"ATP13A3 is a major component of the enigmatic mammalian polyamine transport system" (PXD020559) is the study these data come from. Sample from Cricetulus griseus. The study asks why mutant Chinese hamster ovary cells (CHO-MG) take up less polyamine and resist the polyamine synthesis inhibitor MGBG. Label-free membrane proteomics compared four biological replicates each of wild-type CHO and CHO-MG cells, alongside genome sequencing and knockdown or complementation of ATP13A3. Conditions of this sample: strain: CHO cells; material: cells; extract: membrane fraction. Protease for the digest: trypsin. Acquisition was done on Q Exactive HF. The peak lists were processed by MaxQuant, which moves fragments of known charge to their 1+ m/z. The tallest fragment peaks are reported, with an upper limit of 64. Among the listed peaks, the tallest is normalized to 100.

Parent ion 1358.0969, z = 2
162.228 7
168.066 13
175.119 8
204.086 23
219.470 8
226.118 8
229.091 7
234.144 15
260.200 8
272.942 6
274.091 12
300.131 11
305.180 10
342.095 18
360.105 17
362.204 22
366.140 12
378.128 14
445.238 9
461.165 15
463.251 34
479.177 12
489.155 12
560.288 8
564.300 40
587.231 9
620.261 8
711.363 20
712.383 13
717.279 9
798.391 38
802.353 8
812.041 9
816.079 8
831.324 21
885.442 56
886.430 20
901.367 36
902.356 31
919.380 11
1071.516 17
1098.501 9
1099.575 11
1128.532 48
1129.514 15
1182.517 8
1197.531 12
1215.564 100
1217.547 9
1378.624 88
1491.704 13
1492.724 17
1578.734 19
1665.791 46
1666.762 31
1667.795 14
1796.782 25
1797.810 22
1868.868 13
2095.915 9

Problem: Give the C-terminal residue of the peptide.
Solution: K (lysine).

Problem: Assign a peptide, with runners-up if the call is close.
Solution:
1) EDDFLNNAMSSLYSGWSSFTTGASK: 0.99

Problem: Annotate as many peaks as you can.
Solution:
  234.144 y2
  305.180 y3
  362.204 y4
  463.251 y5
  564.300 y6
  711.363 y7
  798.391 y8
  885.442 y9
  1071.516 y10
  1128.532 y11
  1215.564 y12
  1378.624 y13
  1491.704 y14
  1578.734 y15
  1665.791 y16
  1796.782 y17
  2095.915 y20
  360.105 b3
  620.261 b5
  919.380 b8
  445.238 y5-H2O
  1197.531 y12-H2O
  342.095 b3-H2O
  489.155 b4-H2O
  717.279 b6-NH3
  831.324 b7-NH3
  901.367 b8-H2O
  902.356 b8-NH3
  229.091 internal NN
  300.131 internal NNA
  378.128 internal DDF

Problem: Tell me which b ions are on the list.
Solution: b3, b5 and b8.

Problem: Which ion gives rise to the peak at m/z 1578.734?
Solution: Peak at m/z 1578.734, assigned y15: the last 15 residues (SLYSGWSSFTTGASK), charge 1+.